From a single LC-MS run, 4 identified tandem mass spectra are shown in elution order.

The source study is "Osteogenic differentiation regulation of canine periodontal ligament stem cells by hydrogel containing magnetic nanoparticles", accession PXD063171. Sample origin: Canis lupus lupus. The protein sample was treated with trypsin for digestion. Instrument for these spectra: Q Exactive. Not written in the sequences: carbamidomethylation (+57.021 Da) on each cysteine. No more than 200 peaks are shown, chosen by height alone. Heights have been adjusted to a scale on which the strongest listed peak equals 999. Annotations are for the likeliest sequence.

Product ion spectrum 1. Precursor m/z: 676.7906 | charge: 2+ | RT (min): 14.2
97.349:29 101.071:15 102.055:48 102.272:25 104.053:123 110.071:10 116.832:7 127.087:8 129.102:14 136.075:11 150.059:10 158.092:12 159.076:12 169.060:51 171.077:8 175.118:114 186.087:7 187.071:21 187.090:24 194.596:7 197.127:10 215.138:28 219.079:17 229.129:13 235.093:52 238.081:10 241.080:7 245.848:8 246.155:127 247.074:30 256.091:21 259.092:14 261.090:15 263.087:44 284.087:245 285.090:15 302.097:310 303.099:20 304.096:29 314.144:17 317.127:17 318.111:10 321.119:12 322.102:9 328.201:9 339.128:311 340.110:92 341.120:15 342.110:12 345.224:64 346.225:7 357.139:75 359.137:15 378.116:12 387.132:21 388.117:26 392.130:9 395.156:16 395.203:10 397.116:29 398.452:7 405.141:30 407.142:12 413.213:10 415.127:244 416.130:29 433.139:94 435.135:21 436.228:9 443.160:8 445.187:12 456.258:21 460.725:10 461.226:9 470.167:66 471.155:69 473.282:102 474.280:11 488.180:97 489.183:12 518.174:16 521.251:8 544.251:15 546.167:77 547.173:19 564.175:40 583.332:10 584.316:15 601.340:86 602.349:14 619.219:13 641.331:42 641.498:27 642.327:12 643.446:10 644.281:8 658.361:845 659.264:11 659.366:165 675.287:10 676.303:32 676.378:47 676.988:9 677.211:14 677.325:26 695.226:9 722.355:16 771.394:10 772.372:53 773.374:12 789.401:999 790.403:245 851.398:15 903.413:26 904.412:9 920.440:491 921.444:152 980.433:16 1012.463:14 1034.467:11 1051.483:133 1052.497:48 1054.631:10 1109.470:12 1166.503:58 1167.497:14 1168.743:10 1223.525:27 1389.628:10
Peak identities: 175.118 (y1); 246.155 (y2); 345.224 (y3); 473.282 (y4); 601.340 (y5); 658.361 (y6); 789.401 (y7); 395.203 (y7^2); 920.440 (y8); 460.725 (y8^2); 1051.483 (y9); 1166.503 (y10); 1223.525 (y11); 187.071 (b2); 302.097 (b3); 433.139 (b4); 564.175 (b5); 158.092 (y1-NH3); 229.129 (y2-NH3); 328.201 (y3-NH3); 456.258 (y4-NH3); 584.316 (y5-NH3); 641.331 (y6-NH3); 772.372 (y7-NH3); 903.413 (y8-NH3); 169.060 (b2-H2O); 284.087 (b3-H2O); 415.127 (b4-H2O); 546.167 (b5-H2O); 102.055 (a1); 159.076 (a2); 405.141 (a4); 186.087 (int GQ); 219.079 (int DM-CO); 235.093 (int MM-CO); 247.074 (int DM); 263.087 (int MM); 304.096 (int GDM); 314.144 (int GQQ); 317.127 (int MGQ); 378.116 (int DMM); 413.213 (int GQQV); 435.135 (int GDMM); 445.187 (int MGQQ); 101.071 (Q immonium); 104.053 (M immonium); 285.090 (b3-H2O M+1); 303.099 (b3 M+1); 346.225 (y3 M+1); 416.130 (b4-H2O M+1); 461.226 (y8^2 M+1); 547.173 (b5-H2O M+1); 659.366 (y6 M+1); 773.374 (y7-NH3 M+1); 790.403 (y7 M+1); 904.412 (y8-NH3 M+1); 921.444 (y8 M+1); 1167.497 (y10 M+1)
Ranked matches: {"EGDMMMGQQVAR": "confident"}

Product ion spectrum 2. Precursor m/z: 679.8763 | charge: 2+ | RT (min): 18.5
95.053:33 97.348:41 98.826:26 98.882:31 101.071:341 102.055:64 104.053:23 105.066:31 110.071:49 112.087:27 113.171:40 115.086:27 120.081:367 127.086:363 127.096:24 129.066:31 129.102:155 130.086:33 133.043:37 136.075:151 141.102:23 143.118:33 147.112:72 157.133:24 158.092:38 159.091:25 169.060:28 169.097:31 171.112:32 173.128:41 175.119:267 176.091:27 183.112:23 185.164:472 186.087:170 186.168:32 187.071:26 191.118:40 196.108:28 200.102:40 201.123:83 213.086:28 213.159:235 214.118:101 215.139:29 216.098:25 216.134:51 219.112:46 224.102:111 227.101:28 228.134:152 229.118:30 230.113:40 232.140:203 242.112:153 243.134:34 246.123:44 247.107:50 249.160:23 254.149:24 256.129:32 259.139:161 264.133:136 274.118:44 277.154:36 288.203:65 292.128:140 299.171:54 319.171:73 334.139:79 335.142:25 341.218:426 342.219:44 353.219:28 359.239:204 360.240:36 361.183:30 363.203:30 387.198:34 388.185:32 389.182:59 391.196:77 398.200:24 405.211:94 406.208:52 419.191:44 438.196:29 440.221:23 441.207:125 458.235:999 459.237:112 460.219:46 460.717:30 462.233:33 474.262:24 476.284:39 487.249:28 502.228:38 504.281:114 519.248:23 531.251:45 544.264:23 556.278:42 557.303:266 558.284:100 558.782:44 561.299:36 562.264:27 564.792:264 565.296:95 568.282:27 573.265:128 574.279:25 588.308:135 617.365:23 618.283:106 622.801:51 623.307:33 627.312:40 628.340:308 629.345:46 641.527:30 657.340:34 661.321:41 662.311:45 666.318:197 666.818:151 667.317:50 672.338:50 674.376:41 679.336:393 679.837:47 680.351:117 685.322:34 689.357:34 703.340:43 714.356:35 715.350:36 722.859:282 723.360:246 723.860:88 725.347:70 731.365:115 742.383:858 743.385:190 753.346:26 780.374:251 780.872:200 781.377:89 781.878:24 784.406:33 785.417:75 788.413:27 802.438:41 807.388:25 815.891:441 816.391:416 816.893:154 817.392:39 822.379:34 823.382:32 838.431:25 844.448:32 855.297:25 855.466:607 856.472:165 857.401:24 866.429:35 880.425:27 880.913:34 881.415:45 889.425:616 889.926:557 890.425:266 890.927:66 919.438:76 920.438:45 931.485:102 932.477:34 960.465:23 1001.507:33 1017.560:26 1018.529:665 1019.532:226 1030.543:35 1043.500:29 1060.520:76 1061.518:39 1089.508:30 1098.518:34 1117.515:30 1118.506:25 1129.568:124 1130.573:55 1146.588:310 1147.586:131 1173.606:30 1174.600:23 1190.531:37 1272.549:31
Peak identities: 175.119 (y1); 232.140 (y2); 361.183 (y3); 458.235 (y4); 557.303 (y5); 628.340 (y6); 742.383 (y7); 855.466 (y8); 1018.529 (y9); 1146.588 (y10); 213.159 (b2); 341.218 (b3); 504.281 (b4); 617.365 (b5); 802.438 (b7); 158.092 (y1-NH3); 440.221 (y4-H2O); 441.207 (y4-NH3); 1001.507 (y9-NH3); 1129.568 (y10-NH3); 564.792 (y10-H2O^2); 487.249 (b4-NH3); 785.417 (b7-NH3); 185.164 (a2); 476.284 (a4); 143.118 (int AV-CO); 169.060 (int EG-H2O); 171.112 (int AV); 186.087 (int NA); 187.071 (int EG); 227.101 (int PE); 228.134 (int VQ); 249.160 (int YL-CO); 264.133 (int QY-CO); 277.154 (int YL); 292.128 (int QY); 299.171 (int LNA); 391.196 (int VQY); 405.211 (int QYL); 462.233 (int YLNA); 101.071 (Q immonium); 102.055 (E immonium); 112.087 (R-NH3 immonium); 136.075 (Y immonium); 186.168 (a2 M+1); 342.219 (b3 M+1); 459.237 (y4 M+1); 565.296 (y10-H2O^2 M+1); 629.345 (y6 M+1); 743.385 (y7 M+1); 856.472 (y8 M+1); 1019.532 (y9 M+1); 1130.573 (y10-NH3 M+1); 1147.586 (y10 M+1)
Ranked matches: {"LVQYLNAVPEGR": "confident"}

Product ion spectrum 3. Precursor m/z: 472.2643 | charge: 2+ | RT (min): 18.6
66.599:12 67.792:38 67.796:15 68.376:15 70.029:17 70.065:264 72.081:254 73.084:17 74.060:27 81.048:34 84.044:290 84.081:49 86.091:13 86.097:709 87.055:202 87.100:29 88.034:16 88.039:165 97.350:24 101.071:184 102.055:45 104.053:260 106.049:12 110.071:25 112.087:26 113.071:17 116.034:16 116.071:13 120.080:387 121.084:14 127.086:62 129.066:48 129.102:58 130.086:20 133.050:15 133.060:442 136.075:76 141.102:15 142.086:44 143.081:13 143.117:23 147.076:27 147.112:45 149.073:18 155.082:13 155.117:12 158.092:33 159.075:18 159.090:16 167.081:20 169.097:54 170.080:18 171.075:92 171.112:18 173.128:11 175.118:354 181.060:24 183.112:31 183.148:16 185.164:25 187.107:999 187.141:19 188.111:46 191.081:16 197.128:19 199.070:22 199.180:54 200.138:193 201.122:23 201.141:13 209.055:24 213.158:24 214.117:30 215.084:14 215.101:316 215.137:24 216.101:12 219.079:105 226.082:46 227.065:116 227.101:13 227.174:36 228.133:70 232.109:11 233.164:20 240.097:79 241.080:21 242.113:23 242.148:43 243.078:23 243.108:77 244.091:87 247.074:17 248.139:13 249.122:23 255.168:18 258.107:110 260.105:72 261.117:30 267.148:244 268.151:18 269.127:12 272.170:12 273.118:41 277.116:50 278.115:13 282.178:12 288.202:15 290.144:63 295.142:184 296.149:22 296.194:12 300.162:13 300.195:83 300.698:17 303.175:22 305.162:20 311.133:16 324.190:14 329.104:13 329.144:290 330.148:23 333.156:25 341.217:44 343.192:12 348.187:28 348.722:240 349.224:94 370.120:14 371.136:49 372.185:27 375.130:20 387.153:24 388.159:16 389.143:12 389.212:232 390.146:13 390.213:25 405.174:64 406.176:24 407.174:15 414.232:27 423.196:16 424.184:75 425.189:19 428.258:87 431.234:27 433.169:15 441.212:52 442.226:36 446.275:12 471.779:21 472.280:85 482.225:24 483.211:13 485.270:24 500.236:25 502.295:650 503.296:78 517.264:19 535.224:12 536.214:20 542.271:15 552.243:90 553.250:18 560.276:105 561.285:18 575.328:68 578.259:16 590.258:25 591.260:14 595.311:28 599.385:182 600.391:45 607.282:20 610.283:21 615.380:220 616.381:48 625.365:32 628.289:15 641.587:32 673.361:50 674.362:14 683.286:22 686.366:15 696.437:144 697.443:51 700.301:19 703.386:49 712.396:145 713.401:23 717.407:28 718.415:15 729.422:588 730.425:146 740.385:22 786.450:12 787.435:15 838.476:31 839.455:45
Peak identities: 175.118 (y1); 290.144 (y2); 389.212 (y3); 502.295 (y4); 615.380 (y5); 729.422 (y6); 215.101 (b2); 329.144 (b3); 442.226 (b4); 158.092 (y1-NH3); 273.118 (y2-NH3); 372.185 (y3-NH3); 485.270 (y4-NH3); 712.396 (y6-NH3); 311.133 (b3-H2O); 88.039 (a1); 187.107 (a2); 414.232 (a4); 185.164 (int LV-CO); 199.180 (int IL-CO); 200.138 (int NI-CO); 213.158 (int LV); 214.117 (int VN); 227.174 (int IL); 228.133 (int NI); 341.217 (int NIL); 72.081 (V immonium); 86.097 (L/I immonium); 87.055 (N immonium); 112.087 (R-NH3 immonium); 73.084 (V immonium M+1); 87.100 (L/I immonium M+1); 188.111 (a2 M+1); 201.141 (int NI-CO M+1); 330.148 (b3 M+1); 390.213 (y3 M+1); 503.296 (y4 M+1); 616.381 (y5 M+1); 713.401 (y6-NH3 M+1); 730.425 (y6 M+1)
Ranked matches: {"DVNILVDR": "confident"}

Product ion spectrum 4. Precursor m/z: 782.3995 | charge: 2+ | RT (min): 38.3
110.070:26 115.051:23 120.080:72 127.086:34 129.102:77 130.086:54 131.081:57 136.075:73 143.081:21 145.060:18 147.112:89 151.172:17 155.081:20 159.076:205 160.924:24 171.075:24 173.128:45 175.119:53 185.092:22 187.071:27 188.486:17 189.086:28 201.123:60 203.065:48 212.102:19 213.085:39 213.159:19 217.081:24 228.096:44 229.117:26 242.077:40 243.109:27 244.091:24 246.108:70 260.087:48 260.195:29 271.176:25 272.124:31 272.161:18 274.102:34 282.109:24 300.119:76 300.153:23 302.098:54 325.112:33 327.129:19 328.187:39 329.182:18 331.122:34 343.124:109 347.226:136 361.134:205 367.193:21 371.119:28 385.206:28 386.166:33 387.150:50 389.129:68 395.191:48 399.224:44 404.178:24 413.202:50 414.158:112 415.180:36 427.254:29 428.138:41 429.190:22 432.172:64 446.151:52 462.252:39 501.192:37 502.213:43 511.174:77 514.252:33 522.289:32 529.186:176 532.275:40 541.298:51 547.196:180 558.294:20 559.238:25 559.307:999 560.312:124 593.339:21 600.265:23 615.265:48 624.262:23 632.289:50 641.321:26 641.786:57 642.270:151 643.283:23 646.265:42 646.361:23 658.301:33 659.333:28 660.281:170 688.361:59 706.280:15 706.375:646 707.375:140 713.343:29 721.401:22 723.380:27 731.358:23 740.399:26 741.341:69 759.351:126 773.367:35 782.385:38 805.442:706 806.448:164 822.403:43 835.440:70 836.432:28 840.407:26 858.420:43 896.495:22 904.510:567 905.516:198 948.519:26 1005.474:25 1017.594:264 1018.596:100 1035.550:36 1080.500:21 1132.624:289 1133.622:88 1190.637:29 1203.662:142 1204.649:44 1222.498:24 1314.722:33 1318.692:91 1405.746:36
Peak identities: 147.112 (y1); 260.195 (y2); 347.226 (y3); 462.252 (y4); 559.307 (y5); 706.375 (y6); 805.442 (y7); 904.510 (y8); 1017.594 (y9); 1132.624 (y10); 1203.662 (y11); 1318.692 (y12); 159.076 (b2); 246.108 (b3); 361.134 (b4); 432.172 (b5); 547.196 (b6); 660.281 (b7); 759.351 (b8); 858.420 (b9); 1005.474 (b10); 129.102 (y1-H2O); 130.086 (y1-NH3); 541.298 (y5-H2O); 688.361 (y6-H2O); 558.294 (y10-NH3^2); 228.096 (b3-H2O); 343.124 (b4-H2O); 414.158 (b5-H2O); 529.186 (b6-H2O); 642.270 (b7-H2O); 741.341 (b8-H2O); 840.407 (b9-H2O); 131.081 (a2); 404.178 (a5); 632.289 (a7); 731.358 (a8); 145.060 (int GS); 173.128 (int SL-CO); 185.092 (int PD-CO); 187.071 (int DA); 201.123 (int SL); 203.065 (int SD); 213.085 (int PD); 213.159 (int LV); 229.117 (int DL); 242.077 (int GSD-H2O); 260.087 (int GSD); 274.102 (int SDA); 282.109 (int PDS-H2O); 300.119 (int PDS); 300.153 (int ADL); 302.098 (int DAD); 328.187 (int DLV); 331.122 (int GSDA); 389.129 (int SDAD); 399.224 (int ADLV); 413.202 (int PDSL); 415.180 (int DADL); 427.254 (int DLVV); 120.080 (F immonium); 560.312 (y5 M+1); 707.375 (y6 M+1); 806.448 (y7 M+1); 905.516 (y8 M+1); 1018.596 (y9 M+1); 1133.622 (y10 M+1)
Ranked matches: {"TGSDADLVVFPDSLK": "confident"}